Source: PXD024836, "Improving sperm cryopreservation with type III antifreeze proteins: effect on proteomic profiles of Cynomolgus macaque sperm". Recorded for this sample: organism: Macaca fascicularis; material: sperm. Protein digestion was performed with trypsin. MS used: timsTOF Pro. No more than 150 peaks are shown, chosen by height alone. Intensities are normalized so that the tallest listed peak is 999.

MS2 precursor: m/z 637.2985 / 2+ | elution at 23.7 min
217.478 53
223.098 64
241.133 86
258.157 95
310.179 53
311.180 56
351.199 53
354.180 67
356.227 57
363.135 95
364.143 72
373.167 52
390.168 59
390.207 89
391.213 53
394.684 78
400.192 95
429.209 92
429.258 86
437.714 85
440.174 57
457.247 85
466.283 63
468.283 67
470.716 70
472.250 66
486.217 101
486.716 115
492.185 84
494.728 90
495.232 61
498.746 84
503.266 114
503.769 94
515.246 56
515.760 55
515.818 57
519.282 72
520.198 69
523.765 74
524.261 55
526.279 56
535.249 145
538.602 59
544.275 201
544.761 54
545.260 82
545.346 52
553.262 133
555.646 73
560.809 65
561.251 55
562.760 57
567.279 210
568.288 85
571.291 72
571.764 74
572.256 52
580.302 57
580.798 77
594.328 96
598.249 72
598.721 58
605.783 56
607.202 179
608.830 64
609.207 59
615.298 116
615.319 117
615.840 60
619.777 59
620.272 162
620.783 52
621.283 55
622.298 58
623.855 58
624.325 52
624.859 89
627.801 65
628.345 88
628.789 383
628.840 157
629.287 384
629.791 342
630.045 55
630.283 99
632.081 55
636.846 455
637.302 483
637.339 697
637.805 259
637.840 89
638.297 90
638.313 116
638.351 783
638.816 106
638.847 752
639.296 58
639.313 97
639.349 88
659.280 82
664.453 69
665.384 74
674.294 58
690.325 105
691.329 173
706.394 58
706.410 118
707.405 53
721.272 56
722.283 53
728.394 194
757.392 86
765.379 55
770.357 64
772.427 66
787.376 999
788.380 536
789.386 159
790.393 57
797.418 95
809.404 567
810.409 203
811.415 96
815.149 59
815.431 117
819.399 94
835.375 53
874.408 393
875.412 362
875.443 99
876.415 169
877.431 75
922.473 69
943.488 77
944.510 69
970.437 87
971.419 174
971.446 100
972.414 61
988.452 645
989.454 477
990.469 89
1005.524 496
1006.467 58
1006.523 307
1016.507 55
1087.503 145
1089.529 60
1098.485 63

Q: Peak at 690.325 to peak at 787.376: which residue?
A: The match is proline (P): gap 97.051, residue mass 97.053.

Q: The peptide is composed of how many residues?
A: It contains 10 residues.

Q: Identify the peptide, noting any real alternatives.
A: WVNSPHYNTR
Match confidence: 99%

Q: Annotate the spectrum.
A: 258.157 [a2], 390.207 [y3], 400.192 [b3], 437.714 [y7(2+)], 486.217 [y8-NH3(2+)], 486.716 [y8-NH3(2+) isotope], 494.728 [y8(2+)], 495.232 [y8(2+) isotope], 535.249 [y4-H2O], 553.262 [y4], 628.789 [p-NH3(2+)], 629.287 [p-NH3(2+) isotope], 629.791 [p-NH3(2+) 2nd isotope], 637.302 [p(2+)], 637.805 [p(2+) isotope], 638.313 [p(2+) 2nd isotope], 638.816 [p(2+) 3rd isotope], 690.325 [y5], 770.357 [y6-NH3], 787.376 [y6], 788.380 [y6 isotope], 789.386 [y6 2nd isotope], 790.393 [y6 3rd isotope], 874.408 [y7], 875.412 [y7 isotope], 876.415 [y7 2nd isotope], 970.437 [y8-H2O], 971.419 [y8-NH3], 971.446 [y8-H2O isotope], 988.452 [y8], 989.454 [y8 isotope], 1087.503 [y9]